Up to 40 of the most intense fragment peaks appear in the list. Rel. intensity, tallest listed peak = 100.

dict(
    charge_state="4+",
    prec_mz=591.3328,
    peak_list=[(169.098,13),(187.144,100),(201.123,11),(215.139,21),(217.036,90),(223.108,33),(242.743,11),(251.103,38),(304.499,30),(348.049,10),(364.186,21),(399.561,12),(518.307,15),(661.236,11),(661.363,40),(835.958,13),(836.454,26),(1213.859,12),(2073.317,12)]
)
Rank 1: TVTVLRLLGTSQM[+15.9949]SSDARGLLK
Certainty: 0.50
Could also be: TLSYLLPAIVHINHQPFLER as its M+1 isotope, 0.20
Observed mass: 2361.302 Da
Annotated peaks for the first candidate: y3²⁺ 187.144, b2 201.123

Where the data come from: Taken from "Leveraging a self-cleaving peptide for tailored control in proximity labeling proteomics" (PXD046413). The specimen is from Homo sapiens. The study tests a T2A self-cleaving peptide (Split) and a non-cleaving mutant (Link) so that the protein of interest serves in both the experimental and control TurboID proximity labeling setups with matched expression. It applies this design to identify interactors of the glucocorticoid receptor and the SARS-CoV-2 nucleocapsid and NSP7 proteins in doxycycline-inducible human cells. Experimental condition: material: cells; extract: streptavidin pull-down of biotinylated proteins. The proteins were cleaved with trypsin. Note that the instrument was Q Exactive HF. Peaks come from MaxQuant's processed lists, in which most multiply charged fragments are given as 1+.